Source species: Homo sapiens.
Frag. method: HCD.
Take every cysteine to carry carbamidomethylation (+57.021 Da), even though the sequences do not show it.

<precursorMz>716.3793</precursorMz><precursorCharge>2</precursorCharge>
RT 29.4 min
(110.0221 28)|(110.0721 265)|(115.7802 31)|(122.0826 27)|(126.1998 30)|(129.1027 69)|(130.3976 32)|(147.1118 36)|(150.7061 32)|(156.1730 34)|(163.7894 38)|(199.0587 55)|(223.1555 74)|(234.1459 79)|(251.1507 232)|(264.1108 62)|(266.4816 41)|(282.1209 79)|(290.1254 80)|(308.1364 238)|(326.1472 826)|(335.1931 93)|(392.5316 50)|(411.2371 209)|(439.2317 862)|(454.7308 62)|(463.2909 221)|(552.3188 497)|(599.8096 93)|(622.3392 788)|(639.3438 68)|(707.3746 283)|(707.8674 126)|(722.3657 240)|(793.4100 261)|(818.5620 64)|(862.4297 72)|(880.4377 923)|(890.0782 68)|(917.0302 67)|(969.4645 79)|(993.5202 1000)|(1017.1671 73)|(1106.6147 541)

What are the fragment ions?
- 147.1118: y1
- 234.1459: y2
- 335.1931: y3
- 463.2909: y4
- 722.3657: y7
- 793.4100: y8
- 880.4377: y9
- 993.5202: y10
- 1106.6147: y11
- 622.3392: y12++
- 326.1472: b3
- 439.2317: b4
- 552.3188: b5
- 639.3438: b6
- 969.4645: b10
- 599.8096: b12++
- 129.1027: y1-H2O
- 862.4297: y9-H2O
- 308.1364: b3-H2O
- 411.2371: a4
- 707.3746: prec-H2O++
- 707.8674: prec-NH3++
- 223.1555: int HL-CO
- 251.1507: int HL
- 110.0721: H immonium

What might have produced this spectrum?
STHLLSASGDKTSK
ID confidence: 99%

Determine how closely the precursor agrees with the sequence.
A theoretical m/z of 716.3755 puts the error at +5.3 ppm.

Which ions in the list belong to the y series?
y1, y2, y3, y4, y7, y8, y9, y10, y11 and y12.

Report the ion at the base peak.
The m/z 993.5202 peak is y10, meaning the last 10 residues (LSASGDKTSK), charge 1+.